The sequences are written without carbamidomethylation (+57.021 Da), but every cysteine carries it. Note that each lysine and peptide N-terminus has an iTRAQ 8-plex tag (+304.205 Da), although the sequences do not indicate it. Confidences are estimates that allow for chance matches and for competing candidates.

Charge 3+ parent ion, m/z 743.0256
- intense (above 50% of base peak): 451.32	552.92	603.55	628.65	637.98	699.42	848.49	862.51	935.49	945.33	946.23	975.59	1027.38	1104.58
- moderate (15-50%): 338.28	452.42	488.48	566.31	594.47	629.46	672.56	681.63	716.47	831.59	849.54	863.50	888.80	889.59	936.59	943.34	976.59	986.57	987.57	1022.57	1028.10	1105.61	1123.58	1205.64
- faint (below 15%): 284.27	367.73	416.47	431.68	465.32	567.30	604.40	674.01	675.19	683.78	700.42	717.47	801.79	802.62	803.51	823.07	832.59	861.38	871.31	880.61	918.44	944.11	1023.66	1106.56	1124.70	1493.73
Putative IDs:
  CYAYIETSSNPADIYR (prob. 99%)
Elemental formula: C91[13C]7H147N24[15N]O32S
Monoisotopic mass: 2226.0570 Da
Precursor mass error: -0.9 ppm
Share of listed intensity explained: 64%
Bond coverage: 13 of 15
Observed mass: 2226.055 Da
Order taken from the database: Y2-A3, P11-A12
Fragment annotation: y_2 (338.28), y_3 (451.32), y_4 (566.31), y_6++ (367.73), y_7 (848.49), y_8 (935.49), y_9 (1022.57), y_10 (1123.58), y_12++ (683.78), b_1 (465.32), b_3 (699.42), b_4 (862.51), b_5 (975.59), b_6 (1104.58), b_7 (1205.64), b_10 (1493.73), b_12++ (831.59), b_14++ (945.33), b_15++ (1027.38), y_6-H2O (716.47), b_8-H2O++ (637.98), b_9-H2O++ (681.63), y_3 isotope (452.42), y_4 isotope (567.30), b_3 isotope (700.42), y_7 isotope (849.54), b_4 isotope (863.50), y_8 isotope (936.59), b_5 isotope (976.59), y_9 isotope (1023.66), b_6 isotope (1105.61), y_10 isotope (1124.70)

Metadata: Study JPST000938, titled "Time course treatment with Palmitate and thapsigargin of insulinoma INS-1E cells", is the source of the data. Species: Rattus rattus. Experimental condition: material: INS-1E insulinoma cells; strain: INS-1E. The digest was prepared with trypsin. Measured on LTQ Orbitrap Velos (CID). MS2 resolution: low (0.5 m/z tolerance).